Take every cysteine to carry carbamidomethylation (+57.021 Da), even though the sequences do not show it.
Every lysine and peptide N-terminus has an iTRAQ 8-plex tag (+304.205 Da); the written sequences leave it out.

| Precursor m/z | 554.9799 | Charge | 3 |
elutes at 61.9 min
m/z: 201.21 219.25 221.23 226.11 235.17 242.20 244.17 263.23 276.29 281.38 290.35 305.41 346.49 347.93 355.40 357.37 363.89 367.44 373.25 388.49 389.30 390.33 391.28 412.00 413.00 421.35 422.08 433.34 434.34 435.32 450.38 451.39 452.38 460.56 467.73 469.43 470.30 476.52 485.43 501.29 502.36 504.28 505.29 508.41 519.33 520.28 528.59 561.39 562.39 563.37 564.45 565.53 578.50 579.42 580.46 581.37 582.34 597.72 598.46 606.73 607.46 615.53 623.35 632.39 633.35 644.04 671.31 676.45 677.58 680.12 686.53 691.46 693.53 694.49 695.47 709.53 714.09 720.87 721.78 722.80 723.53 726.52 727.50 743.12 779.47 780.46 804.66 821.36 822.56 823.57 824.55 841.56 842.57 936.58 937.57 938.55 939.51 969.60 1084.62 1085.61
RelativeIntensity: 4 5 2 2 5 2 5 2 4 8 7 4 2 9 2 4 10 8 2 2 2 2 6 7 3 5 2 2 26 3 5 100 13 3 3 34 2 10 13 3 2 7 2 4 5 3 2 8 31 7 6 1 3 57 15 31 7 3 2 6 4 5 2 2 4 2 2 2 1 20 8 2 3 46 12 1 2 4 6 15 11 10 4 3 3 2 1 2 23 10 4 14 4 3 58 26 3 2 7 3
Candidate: EFIQDFQK
Certainty: high
Lower-ranked matches: -
Formula: C63[13C]14H119N17[15N]2O21
Calculated monoisotopic mass: 1661.9238 Da
Precursor mass error: -3.6 ppm
Matched intensity: 69%
Bonds covered: 7 of 7
Neutral mass: 1661.918 Da
Fragment ions:
b3 2+ 347.93
y3 2+ 363.89
y4 2+ 421.35
y1-H2O 433.34
b1 434.34
b1 isotope 435.32
y1 451.39
y1 isotope 452.38
b5 2+ 469.43
y5-H2O 2+ 476.52
y5 2+ 485.43
y2-H2O 561.39
y2-NH3 562.39
y2 579.42
y2 isotope 580.46
b2 581.37
b2 isotope 582.34
y7 2+ 615.53
b3 694.49
b3 isotope 695.47
y3 726.52
y3 isotope 727.50
b4 822.56
b4 isotope 823.57
y4 841.56
y4 isotope 842.57
b5 937.57
b5 isotope 938.55
y5 969.60
b6 1084.62
b6 isotope 1085.61

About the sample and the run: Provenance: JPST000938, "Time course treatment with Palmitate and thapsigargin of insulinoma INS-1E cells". Origin (species): Rattus rattus. Recorded for this sample: material: INS-1E insulinoma cells; strain: INS-1E. The protein sample was treated with trypsin for digestion. Fragmentation was carried out by CID, with LTQ Orbitrap Velos as the instrument. Low-resolution MS/MS; allow 0.5 m/z on fragment masses.